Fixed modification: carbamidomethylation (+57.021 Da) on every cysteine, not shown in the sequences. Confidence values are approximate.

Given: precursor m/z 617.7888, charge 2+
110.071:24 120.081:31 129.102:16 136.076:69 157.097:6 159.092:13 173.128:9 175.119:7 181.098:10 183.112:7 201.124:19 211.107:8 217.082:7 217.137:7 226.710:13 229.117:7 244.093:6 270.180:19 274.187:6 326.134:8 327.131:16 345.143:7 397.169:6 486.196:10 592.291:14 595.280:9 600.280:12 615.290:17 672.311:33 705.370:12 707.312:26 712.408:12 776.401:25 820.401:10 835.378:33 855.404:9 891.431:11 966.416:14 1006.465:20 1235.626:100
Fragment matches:
175.119: y1
201.124: a2
211.107: b2-H2O
229.117: b2
326.134: b3-H2O
397.169: b4-H2O
592.291: y5
707.312: y6
820.401: y7
891.431: y8
1006.465: y9
Best match: EVDALDGLCSR [very high, 99%]
Modified residues: only the fixed ones; Formula: C49H83N15O20S; Monoisotopic mass: 1233.5660 Da; Precursor error: -2.4 ppm; Matched intensity: 20%; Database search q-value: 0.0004; Organism: Homo sapiens; Neutral mass: 1233.563 Da

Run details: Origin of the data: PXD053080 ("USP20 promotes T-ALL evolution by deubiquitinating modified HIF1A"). Organism(s): Homo sapiens. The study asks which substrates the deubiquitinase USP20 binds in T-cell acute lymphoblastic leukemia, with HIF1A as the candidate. Experimental condition: material: cell lysate immunoprecipitate; genotype: USP20-Flag overexpression; treatment: anti-Flag (USP20-Flag) pull-down. Peptides were produced with trypsin as the protease. Instrument | Orbitrap Exploris 480. Multiply charged fragments may be listed at their singly charged m/z, since the data were charge-deconvoluted.